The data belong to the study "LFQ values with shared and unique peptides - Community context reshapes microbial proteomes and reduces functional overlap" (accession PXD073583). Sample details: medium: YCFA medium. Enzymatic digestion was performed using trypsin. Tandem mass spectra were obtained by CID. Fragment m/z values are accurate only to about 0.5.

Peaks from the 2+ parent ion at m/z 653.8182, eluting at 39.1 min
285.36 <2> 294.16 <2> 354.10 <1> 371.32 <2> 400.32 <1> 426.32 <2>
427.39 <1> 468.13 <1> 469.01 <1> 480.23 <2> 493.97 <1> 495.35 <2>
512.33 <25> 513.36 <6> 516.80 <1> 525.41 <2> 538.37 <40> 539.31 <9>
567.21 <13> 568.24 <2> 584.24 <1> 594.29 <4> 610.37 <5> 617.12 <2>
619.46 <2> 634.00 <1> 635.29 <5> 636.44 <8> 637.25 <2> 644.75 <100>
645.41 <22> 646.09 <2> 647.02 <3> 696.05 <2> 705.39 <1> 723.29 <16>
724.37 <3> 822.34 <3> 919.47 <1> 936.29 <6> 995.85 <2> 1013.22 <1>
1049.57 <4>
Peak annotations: 294.16 y2 +FK, 480.23 y4 +GE, 594.29 y5 +N, 723.29 y6 +E, 822.34 y7 +V, 936.29 y8 +N, 1049.57 y9 +I, 525.41 y9^2, 584.24 b5, 567.21 b5-NH3, 644.75 prec-H2O^2, 568.24 b5-NH3 13C, 724.37 y6 13C
Top hit: QEINVENGEFK (high, 99%)
Elemental formula: C56H87N15O21; Cleavages seen: 7 of 10; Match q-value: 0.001; Residues the ladder does not order: Q1-E2, G8-E9, F10-K11